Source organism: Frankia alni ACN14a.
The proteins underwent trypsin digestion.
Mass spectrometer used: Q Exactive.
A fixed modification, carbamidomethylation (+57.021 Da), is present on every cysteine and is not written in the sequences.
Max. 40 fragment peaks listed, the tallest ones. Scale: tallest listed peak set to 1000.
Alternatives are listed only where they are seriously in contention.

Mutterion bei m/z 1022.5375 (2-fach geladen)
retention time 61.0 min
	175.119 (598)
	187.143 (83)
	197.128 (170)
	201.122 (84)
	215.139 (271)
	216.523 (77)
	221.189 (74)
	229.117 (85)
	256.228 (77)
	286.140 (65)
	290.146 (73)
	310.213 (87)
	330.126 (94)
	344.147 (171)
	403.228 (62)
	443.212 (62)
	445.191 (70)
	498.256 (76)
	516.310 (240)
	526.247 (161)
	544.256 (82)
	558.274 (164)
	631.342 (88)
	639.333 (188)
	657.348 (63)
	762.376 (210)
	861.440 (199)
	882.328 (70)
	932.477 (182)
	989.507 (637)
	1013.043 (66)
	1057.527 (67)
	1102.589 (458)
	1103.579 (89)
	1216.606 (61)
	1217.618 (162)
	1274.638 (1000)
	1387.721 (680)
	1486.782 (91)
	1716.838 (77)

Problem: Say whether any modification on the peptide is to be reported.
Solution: The answer is no.

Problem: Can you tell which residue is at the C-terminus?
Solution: Arginine, i.e. R.

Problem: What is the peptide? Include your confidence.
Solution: LTLDDVLGDLGAVMDLLDR
Estimated confidence: almost certain

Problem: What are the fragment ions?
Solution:
- 175.12: y1
- 187.14: a2
- 197.13: b2-H2O
- 201.12: internal LD-CO
- 215.14: b2
- 229.12: internal LD
- 286.14: internal LGD
- 290.15: y2
- 310.21: b3-H2O
- 344.15: internal LDD
- 403.23: y3
- 443.21: internal LDDV
- 445.19: internal TLDD
- 516.31: y4
- 558.27: b5
- 631.34: y5
- 639.33: b6-H2O
- 657.35: b6
- 762.38: y6
- 861.44: y7
- 932.48: y8
- 989.51: y9
- 1102.59: y10
- 1217.62: y11
- 1274.64: y12
- 1387.72: y13
- 1486.78: y14
- 1716.84: y16

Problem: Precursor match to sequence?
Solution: Using the theoretical m/z of 1022.5352, one obtains an error of +2.3 ppm.

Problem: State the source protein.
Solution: Heat shock protein, hsp90-family (FRAAL0126, Q0RUD5), residues 980 to 998.

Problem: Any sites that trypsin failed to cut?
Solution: No missed sites.

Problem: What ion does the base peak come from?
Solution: Peak at m/z 1274.638, assigned y12: the last 12 residues (GDLGAVMDLLDR), charge 1+.